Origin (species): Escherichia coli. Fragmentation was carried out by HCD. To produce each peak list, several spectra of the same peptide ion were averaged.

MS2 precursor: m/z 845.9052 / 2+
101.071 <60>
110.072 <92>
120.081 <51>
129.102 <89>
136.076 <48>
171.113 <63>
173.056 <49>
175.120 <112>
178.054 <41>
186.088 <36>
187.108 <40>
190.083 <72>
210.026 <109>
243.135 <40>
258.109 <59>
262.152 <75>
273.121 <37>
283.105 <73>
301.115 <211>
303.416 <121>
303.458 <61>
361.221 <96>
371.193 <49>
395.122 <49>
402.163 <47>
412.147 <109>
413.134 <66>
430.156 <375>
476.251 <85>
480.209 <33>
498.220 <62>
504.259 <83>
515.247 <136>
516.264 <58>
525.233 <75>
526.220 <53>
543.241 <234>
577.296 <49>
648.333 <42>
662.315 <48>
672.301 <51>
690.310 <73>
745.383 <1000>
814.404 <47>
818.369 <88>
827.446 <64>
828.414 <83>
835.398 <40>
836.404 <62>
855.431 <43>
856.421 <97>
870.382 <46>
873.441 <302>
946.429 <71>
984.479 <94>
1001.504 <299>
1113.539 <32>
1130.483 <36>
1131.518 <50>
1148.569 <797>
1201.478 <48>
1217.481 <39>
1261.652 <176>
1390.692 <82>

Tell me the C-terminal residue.
Arginine, written R.

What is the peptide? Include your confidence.
#1 N[+0.9840]GQEIFQQPATDVSR [near certain]

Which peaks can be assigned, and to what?
175.120 -> y(1) | 262.152 -> y(2) | 361.221 -> y(3) | 476.251 -> y(4) | 577.296 -> y(5) | 648.333 -> y(6) | 745.383 -> y(7) | 873.441 -> y(8) | 1001.504 -> y(9) | 1148.569 -> y(10) | 1261.652 -> y(11) | 1390.692 -> y(12) | 173.056 -> b(2) | 301.115 -> b(3) | 430.156 -> b(4) | 543.241 -> b(5) | 690.310 -> b(6) | 818.369 -> b(7) | 946.429 -> b(8) | 855.431 -> y(8)-H2O | 856.421 -> y(8)-NH3 | 984.479 -> y(9)-NH3 | 283.105 -> b(3)-H2O | 412.147 -> b(4)-H2O | 413.134 -> b(4)-NH3 | 525.233 -> b(5)-H2O | 526.220 -> b(5)-NH3 | 672.301 -> b(6)-H2O | 273.121 -> a(3) | 402.163 -> a(4) | 515.247 -> a(5) | 662.315 -> a(6) | 186.088 -> internal-GQ | 187.108 -> internal-VS | 243.135 -> internal-EI | 258.109 -> internal-QE | 371.193 -> internal-QEI | 101.071 -> imm Q | 120.081 -> imm F

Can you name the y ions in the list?
y1, y2, y3, y4, y5, y6, y7, y8, y9, y10, y11 and y12.

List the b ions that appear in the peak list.
b2, b3, b4, b5, b6, b7 and b8.

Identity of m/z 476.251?
At m/z 476.251 the ion is y(4), which denotes the last 4 residues (DVSR), charge 1+.

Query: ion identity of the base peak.
The annotation at m/z 745.383 is y(7), which stands for the last 7 residues (PATDVSR), charge 1+.